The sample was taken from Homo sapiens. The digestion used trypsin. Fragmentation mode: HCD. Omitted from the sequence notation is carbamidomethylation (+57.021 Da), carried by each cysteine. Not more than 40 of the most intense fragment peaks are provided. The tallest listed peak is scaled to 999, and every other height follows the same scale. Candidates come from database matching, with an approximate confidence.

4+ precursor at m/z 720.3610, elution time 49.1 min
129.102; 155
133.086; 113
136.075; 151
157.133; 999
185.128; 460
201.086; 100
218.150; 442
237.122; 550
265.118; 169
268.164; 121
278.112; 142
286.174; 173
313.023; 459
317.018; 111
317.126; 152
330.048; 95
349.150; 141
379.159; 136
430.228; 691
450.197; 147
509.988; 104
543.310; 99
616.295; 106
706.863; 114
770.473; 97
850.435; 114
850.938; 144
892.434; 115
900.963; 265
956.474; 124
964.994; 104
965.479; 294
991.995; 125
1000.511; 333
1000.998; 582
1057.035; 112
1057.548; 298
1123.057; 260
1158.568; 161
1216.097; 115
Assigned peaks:
218.15,y2
430.23,y4
543.31,y5
770.47,y7
1000.51,y9
706.86,y12(2+)
850.44,y15(2+)
900.96,y16(2+)
965.48,y17(2+)
1001.00,y18(2+)
1057.55,y19(2+)
1123.06,y20(2+)
1158.57,y21(2+)
185.13,b2
286.17,b3
129.10,y1-H2O
892.43,y16-NH3(2+)
956.47,y17-H2O(2+)
992.00,y18-H2O(2+)
268.16,b3-H2O
1216.10,b22-H2O(2+)
157.13,a2
201.09,internal AE
237.12,internal TY-CO
265.12,internal TY
278.11,internal YN
317.13,internal NAM
349.15,internal YNA
379.16,internal TYN
450.20,internal TYNA
136.08,Imm-Y
850.94,y15(2+) isotope
Rank 1: AITYNAMLAETSTVFHQN[Deamidated]DVKIPDAK - favoured, 80% or AITYNAMLAETSTVFHQ[Deamidated]NDVKIPDAK - outside chance, 15%
Taxon: Homo sapiens
Neutral mass: 2877.415 Da